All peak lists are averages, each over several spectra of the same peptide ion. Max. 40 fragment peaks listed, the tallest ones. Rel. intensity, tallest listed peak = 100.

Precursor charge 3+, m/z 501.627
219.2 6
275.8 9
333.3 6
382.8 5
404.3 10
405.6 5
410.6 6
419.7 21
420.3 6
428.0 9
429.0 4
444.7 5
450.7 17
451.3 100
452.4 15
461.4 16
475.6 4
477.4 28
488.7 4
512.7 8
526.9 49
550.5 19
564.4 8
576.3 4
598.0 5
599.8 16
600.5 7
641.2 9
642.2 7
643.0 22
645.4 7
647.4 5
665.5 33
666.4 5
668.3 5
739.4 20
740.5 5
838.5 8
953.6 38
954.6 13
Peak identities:
y1	451.3
y2	550.5
y2++	275.8
y3	665.5
y3++	333.3
y4++	382.8
b1	404.3
b2	461.4
b3	576.3
b4	739.4
b5	838.5
b5++	419.7
b6	953.6
b6++	477.4
b7++	526.9
y3-H2O	647.4
y1 iso1	452.4
y3 iso1	666.4
b4 iso1	740.5
b6 iso1	954.6
Rank 1: (+304.21)-VGDYVDVK(+304.21)
Probability correct: 99%
Modified residues: an iTRAQ 8-plex tag on the N-terminus and an iTRAQ 8-plex tag on K8
Chemical formula: C54[13C]14H111N15[15N]2O20
Calculated monoisotopic mass: 1501.8602 Da
Residues whose order the peaks leave open: none

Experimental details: Sampled organism(s): Arabidopsis thaliana. Tandem mass spectra were obtained by CID. Expect fragment mass errors of up to 0.5 m/z.